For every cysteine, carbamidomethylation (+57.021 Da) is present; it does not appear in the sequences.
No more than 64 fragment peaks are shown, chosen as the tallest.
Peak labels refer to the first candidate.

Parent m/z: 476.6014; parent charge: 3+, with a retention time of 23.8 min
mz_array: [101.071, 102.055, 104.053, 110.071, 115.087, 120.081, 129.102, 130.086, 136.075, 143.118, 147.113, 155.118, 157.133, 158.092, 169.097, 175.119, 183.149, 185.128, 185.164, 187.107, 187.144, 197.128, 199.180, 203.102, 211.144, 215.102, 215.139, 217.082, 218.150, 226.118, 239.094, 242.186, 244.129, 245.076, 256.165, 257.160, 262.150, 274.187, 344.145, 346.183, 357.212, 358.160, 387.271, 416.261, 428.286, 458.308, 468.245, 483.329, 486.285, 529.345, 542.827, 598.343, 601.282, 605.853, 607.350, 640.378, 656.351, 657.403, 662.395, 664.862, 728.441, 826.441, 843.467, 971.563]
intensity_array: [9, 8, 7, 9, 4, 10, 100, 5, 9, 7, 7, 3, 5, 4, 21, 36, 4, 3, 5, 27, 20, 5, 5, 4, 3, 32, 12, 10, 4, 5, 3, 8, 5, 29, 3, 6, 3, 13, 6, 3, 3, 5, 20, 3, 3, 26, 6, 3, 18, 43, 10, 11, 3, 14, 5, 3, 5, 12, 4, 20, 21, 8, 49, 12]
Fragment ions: y8 at 843.47 | y5 at 529.35 | y1 at 175.12 | b2 at 215.10 | int. DE at 245.08 | a2 at 187.11 | y4 at 458.31 | y7 at 728.44 | y3 at 387.27 | y12++ at 664.86 | y9++ at 486.29 | y2 at 274.19 | y9 at 971.56 | y6 at 657.40 | y11-H2O++ at 598.34 | int. DE-CO at 217.08 | y10++ at 542.83 | Q immonium at 101.07 | int. LK at 242.19 | E immonium at 102.06 | y8-NH3 at 826.44 | y2-NH3 at 257.16 | b3 at 344.15 | y12-NH3++ at 656.35 | y11++ at 607.35 | int. KD at 244.13 | int. AL-CO at 157.13 | int. DEL at 358.16 | y1-NH3 at 158.09 | int. AAL at 256.17 | int. AL at 185.13 | y6-NH3 at 640.38 | int. LKD at 357.21
Sequence: VDELKDAQAALVR
Est. probability: 99%
Mods: none | Error: +3.1 ppm | Bond coverage: 12 of 12 | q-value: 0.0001 | From protein: D-3-phosphoglycerate dehydrogenase (pdxB, C7GAG3) | Position in protein: 25-37 | Species: Roseburia intestinalis | Neutral mass: 1426.782 Da

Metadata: Taxonomy: Roseburia intestinalis L1-82. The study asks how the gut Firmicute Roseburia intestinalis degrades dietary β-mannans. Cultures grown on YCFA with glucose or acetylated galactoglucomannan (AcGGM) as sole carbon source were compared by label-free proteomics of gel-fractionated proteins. Sample conditions: strain: L1-82; genome: PRJNA30005; medium: YCFA with 0.5% glucose; time: mid-exponential phase. Digestion: trypsin. The fragmentation method was HCD, and the measurements were made on Q Exactive.